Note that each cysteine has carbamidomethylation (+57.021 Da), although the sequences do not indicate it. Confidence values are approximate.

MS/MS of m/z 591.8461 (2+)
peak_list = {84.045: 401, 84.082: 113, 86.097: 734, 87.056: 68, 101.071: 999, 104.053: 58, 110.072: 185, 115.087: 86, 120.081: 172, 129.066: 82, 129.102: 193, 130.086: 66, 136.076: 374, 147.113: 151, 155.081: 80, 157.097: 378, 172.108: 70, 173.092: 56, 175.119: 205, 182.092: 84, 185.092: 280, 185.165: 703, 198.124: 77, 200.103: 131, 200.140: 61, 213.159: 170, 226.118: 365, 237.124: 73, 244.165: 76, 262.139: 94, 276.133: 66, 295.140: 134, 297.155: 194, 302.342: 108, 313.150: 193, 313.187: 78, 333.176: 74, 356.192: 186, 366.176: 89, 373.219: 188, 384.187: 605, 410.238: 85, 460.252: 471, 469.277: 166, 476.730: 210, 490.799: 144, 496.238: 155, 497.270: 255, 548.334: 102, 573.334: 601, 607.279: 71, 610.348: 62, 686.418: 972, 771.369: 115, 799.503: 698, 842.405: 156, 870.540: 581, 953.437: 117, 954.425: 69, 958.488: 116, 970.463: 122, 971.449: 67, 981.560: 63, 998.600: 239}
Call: SPQAIILSPTR
Match confidence: 99%
Modifications: none | Explained intensity: 68% | Cleavages seen: 9 of 10 | Organism: Giardia duodenalis | Neutral mass: 1181.678 Da
Assignments: [(101.071, "imm(Q)"), (686.418, "y6"), (86.097, "imm(L/I)"), (799.503, "y7"), (384.187, "b4"), (573.334, "y5"), (870.540, "y8"), (460.252, "y4"), (84.045, "imm(Q-17)"), (157.097, "a2"), (226.118, "internal-PQ"), (185.092, "b2"), (497.270, "b5"), (998.600, "y9"), (175.119, "y1"), (297.155, "internal-PQA"), (313.150, "b3"), (373.219, "y3"), (356.192, "y3-17"), (469.277, "a5"), (490.799, "y9-18^2+"), (295.140, "b3-18"), (200.103, "internal-QA"), (548.334, "y10^2+"), (366.176, "b4-18"), (410.238, "internal-PQAI"), (313.187, "internal-QAI"), (198.124, "internal-PQ-28"), (172.108, "internal-QA-28")]
Likely co-fragmented peptide: LVQAFQYADK/2 at m/z 591.81, with y1 147.113, b2 213.159, y2 262.139, y3 333.176, y4 496.238, y6 771.369, y7 842.405, y8 970.463

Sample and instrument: Sample source (organism): Giardia duodenalis assemblage B. Sample conditions: strain: WBC6; material: trophozoites; genotype: wild type (untransfected); medium: modified TYI-S-33. Protease: trypsin. Instrument and fragmentation method: Q Exactive HF, HCD.